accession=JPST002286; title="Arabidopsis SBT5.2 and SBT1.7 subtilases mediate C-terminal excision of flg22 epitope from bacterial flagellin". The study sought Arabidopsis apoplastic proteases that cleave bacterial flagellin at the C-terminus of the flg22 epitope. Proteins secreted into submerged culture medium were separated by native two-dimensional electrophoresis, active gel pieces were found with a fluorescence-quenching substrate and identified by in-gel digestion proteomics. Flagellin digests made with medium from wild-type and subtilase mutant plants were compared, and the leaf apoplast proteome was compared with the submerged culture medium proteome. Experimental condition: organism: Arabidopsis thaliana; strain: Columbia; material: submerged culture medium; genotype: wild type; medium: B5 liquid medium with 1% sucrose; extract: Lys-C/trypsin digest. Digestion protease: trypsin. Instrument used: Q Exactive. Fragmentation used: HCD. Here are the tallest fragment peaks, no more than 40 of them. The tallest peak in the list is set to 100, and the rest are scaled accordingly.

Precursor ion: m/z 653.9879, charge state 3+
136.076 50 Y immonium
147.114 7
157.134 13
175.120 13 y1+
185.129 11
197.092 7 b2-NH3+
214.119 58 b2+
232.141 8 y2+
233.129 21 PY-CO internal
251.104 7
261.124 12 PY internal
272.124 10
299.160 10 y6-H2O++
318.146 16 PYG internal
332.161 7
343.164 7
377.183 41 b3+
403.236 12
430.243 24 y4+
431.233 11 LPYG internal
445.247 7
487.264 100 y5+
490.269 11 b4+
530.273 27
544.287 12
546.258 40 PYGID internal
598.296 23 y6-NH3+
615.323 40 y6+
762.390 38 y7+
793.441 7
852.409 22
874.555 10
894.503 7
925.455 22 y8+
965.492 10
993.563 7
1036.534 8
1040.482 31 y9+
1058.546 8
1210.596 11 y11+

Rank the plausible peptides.
VNYLPYGIDYFQGPTGR, 90%

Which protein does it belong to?
GDSL esterase/lipase At4g30140 (At4g30140, Q9SZW7, Arabidopsis thaliana), residues 56 to 72 (not unique: other genes encoding it, 2).

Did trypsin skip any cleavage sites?
There are none.

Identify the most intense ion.
Assignment for m/z 487.264: y5+, i.e. the last 5 residues (GPTGR), charge 1+.